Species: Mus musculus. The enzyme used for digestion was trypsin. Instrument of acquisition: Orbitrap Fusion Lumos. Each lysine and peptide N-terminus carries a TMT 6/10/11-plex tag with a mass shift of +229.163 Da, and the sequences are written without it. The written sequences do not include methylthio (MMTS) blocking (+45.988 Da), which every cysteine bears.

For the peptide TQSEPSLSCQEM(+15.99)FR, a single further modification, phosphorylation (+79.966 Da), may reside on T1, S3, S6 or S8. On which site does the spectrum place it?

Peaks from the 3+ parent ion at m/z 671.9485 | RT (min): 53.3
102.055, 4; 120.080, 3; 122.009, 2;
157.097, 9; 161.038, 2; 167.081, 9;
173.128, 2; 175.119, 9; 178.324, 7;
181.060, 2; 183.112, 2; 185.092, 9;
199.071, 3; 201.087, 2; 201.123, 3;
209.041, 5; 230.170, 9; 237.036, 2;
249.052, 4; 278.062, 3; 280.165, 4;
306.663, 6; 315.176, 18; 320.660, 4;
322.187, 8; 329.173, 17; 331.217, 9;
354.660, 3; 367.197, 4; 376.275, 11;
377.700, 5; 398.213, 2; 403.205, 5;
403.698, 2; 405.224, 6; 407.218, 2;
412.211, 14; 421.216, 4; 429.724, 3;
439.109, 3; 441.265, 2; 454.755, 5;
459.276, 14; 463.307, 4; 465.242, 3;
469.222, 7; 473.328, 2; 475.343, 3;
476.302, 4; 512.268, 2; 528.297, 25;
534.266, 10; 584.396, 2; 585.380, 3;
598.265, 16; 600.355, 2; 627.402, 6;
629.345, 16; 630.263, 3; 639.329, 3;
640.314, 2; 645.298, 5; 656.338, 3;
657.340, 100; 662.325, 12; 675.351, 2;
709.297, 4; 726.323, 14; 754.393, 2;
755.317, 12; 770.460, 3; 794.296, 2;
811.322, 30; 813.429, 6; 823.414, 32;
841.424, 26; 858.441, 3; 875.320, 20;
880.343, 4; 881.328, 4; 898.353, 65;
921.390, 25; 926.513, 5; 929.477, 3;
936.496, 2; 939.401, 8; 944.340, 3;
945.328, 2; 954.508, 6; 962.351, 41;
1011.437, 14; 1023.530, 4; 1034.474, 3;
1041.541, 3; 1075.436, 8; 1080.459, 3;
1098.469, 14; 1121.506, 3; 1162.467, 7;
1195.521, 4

Compatible with b(1) at 331.217 and b(2) at 459.276: S3. Not compatible: T1. Agreement with y(10)++ at 630.263, b(4) at 755.317 and y(9) at 1162.467 is found for S3 but not for S6. The signal assigned to b(4) at 755.317, y(7) at 962.351 and y(8) at 1075.436 is compatible with S3 and not with S8. Modification site S3, peptide TQS(+79.97)EPSLSCQEM(+15.99)FR.

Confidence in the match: 99%
What each peak is:
657.340 → b(4)-H3PO4
898.353 → y(7)-CH4SO
962.351 → y(7)
811.322 → y(6)-CH4SO
841.424 → b(6)-H3PO4
921.390 → b(6)-H2O
528.297 → b(3)-H3PO4
875.320 → y(6)
598.265 → y(4)
1011.437 → y(8)-CH4SO
1098.469 → y(9)-CH4SO
726.323 → y(5)
459.276 → b(2)
662.325 → y(5)-CH4SO
755.317 → b(4)
534.266 → y(4)-CH4SO
175.119 → y(1)
230.170 → tag ion
167.081 → internal PS-H2O
331.217 → b(1)
185.092 → internal PS
157.097 → internal PS-CO
322.187 → y(2)
1075.436 → y(8)
939.401 → b(6)
469.222 → y(3)
1162.467 → y(9)
405.224 → y(3)-CH4SO
954.508 → b(7)-H3PO4
209.041 → internal SC-CO
709.297 → y(5)-NH3
1195.521 → y(10)-CH4SO
102.055 → imm(E)
201.123 → internal SL
630.263 → y(10)++
354.660 → y(5)-H2O++
120.080 → imm(F)
278.062 → internal CQ
1041.541 → b(8)-H3PO4
944.340 → y(7)-H2O
1034.474 → b(7)-H2O
1121.506 → b(8)-H2O
173.128 → internal SL-CO
754.393 → b(5)-H3PO4
441.265 → b(2)-H2O
183.112 → internal SL-H2O
237.036 → internal SC
945.328 → y(7)-NH3